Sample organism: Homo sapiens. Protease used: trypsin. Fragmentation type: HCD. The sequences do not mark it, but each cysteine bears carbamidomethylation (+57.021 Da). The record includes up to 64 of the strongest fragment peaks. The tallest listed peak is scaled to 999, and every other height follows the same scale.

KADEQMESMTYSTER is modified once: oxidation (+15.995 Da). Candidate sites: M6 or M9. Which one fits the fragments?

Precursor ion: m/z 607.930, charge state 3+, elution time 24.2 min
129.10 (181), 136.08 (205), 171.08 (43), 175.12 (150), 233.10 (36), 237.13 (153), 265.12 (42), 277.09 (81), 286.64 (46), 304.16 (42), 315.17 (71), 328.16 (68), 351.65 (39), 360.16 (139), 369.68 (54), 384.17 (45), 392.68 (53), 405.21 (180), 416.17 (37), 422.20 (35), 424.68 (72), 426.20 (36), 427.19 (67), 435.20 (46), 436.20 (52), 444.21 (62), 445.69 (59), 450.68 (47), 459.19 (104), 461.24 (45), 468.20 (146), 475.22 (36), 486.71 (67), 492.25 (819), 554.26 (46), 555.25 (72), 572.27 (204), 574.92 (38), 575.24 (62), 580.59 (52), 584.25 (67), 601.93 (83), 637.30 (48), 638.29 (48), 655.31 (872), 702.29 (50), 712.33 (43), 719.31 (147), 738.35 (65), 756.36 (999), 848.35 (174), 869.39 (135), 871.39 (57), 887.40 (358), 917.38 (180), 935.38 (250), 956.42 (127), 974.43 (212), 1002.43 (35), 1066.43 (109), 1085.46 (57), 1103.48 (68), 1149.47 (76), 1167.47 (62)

Answer: M6 (KADEQM(+15.99)ESMTYSTER). Modification at M6 explains y7+ at 887.40, b8+ at 935.38 and y8+ at 974.43; modification at M9 does not.

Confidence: very high
Fragment assignments:
136.08	immonium Y
175.12	y1+
233.10	int MT
237.13	int TY-CO
265.12	int TY
277.09	int M(+15.99)E
286.64	b5++
304.16	y2+
315.17	b3+
328.16	y5++
351.65	b6-NH3++
360.16	b6++
369.68	y6-H2O++
405.21	y3+
416.17	b7-NH3++
424.68	b7++
426.20	b4-H2O+
435.20	y7-H2O++
444.21	b4+
459.19	b8-H2O++
468.20	b8++
475.22	y4-NH3+
492.25	y4+
554.26	b5-H2O+
555.25	b5-NH3+
572.27	b5+
584.25	b10++
601.93	prec-H2O+++
637.30	y5-H2O+
638.29	y5-NH3+
655.31	y5+
702.29	b6-NH3+
719.31	b6+
738.35	y6-H2O+
756.36	y6+
848.35	b7+
869.39	y7-H2O+
871.39	b8-CH4SO+
887.40	y7+
917.38	b8-H2O+
935.38	b8+
956.42	y8-H2O+
974.43	y8+
1002.43	b9-CH4SO+
1066.43	b9+
1085.46	y9-H2O+
1103.48	y9+
1149.47	b10-H2O+
1167.47	b10+